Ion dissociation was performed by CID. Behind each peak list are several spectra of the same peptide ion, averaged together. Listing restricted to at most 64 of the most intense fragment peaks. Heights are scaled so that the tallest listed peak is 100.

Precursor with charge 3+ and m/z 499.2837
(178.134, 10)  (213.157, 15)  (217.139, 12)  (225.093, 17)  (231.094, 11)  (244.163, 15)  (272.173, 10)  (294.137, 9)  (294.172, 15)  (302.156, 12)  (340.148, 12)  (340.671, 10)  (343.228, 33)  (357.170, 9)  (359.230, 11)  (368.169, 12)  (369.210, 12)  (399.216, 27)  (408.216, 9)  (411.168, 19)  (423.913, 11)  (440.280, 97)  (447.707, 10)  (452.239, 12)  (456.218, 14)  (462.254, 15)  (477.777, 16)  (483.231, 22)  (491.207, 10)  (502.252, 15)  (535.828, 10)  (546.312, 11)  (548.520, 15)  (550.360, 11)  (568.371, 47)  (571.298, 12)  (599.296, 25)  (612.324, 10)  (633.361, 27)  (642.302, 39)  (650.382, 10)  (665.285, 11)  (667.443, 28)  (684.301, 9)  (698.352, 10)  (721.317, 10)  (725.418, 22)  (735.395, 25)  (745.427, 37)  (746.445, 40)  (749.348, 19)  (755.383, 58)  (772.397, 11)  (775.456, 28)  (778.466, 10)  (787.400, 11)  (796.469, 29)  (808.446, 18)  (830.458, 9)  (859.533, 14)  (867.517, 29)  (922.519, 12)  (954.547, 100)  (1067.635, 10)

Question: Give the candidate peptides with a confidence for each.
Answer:
1. ETPTISAEVKPPVK	confident, 99%

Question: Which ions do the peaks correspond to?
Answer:
- 231.094: b2
- 294.172: PPV internal
- 343.228: y3
- 399.216: PTIS internal
- 440.280: y4
- 477.777: y9++
- 568.371: y5
- 599.296: PTISAE internal
- 633.361: y12++
- 667.443: y6
- 778.466: y7-H2O
- 796.469: y7
- 867.517: y8
- 954.547: y9
- 1067.635: y10

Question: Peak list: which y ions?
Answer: y3, y4, y5, y6, y7, y8, y9, y10 and y12.

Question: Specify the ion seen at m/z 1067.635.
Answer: It is y10 at m/z 1067.635: the last 10 residues (ISAEVKPPVK), charge 1+.